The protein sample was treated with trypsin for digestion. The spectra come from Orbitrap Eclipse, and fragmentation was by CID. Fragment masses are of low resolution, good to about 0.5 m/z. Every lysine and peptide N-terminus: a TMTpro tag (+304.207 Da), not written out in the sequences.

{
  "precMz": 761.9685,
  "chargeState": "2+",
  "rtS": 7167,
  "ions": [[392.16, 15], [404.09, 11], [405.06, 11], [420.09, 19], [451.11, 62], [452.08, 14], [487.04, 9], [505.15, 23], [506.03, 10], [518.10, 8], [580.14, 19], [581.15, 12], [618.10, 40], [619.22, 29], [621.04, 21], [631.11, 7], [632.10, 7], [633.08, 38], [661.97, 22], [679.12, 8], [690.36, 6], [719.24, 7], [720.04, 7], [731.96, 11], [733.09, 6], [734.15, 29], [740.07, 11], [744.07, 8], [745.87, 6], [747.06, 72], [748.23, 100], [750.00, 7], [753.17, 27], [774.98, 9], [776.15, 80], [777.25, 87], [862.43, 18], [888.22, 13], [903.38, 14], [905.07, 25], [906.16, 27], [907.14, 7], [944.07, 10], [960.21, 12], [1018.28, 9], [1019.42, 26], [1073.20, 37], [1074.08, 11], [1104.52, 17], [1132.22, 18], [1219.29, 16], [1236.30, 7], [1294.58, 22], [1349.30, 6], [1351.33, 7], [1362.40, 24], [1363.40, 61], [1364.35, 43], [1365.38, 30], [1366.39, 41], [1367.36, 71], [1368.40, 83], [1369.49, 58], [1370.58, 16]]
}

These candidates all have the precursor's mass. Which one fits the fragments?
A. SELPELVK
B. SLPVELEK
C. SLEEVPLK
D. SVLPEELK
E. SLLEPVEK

E (SLLEPVEK).

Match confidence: 99%
Peak identities: 392.16 (b1), 451.11 (y1), 452.08 (y1 13C), 487.04 (b2-H2O), 505.15 (b2), 506.03 (b2 13C), 580.14 (y2), 618.10 (b3), 679.12 (y3), 719.24 (a4), 747.06 (b4), 776.15 (y4), 888.22 (y5-NH3), 905.07 (y5), 1018.28 (y6)